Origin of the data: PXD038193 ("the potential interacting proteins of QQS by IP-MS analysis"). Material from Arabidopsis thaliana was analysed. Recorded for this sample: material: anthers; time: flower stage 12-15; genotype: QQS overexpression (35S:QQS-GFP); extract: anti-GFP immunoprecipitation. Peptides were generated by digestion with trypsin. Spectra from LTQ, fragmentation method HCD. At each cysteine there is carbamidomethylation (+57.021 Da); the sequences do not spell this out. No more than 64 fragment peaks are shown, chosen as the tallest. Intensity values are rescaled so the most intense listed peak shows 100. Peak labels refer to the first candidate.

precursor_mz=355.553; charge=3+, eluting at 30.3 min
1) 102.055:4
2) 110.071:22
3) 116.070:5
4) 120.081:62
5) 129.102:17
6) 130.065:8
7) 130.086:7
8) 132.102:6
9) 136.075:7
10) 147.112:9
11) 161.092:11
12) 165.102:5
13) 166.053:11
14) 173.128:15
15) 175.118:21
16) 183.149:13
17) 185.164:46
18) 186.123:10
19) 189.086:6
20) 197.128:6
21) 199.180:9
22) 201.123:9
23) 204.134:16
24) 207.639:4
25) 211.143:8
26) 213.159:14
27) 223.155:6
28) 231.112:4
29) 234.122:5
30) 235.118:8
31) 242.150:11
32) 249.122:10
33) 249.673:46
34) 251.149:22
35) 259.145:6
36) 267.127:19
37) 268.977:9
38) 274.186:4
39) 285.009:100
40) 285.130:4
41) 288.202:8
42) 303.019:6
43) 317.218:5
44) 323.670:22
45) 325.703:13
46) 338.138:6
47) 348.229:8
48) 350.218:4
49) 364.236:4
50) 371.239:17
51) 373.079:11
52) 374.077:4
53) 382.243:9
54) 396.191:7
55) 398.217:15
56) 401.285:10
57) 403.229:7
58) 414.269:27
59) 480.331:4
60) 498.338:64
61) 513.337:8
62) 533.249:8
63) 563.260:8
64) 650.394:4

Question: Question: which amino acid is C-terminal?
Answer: K, that is, lysine.

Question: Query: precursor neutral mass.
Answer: First m/z − 1.00728, then × 3: 1063.637 Da.

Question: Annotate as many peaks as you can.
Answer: [(147.112, "y1"), (204.134, "y2"), (317.218, "y3"), (414.269, "y4"), (207.639, "y4++"), (513.337, "y5"), (650.394, "y6"), (325.703, "y6++"), (382.243, "y7++"), (189.086, "b2"), (129.102, "y1-H2O"), (130.086, "y1-NH3"), (186.123, "y2-H2O"), (161.092, "a2"), (110.071, "imm. H")]

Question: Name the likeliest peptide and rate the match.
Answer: TSILHVPLGK, 99%

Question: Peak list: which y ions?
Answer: y1, y2, y3, y4, y5, y6 and y7.

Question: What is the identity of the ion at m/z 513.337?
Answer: The m/z 513.337 peak is y5, meaning the last 5 residues (VPLGK), charge 1+.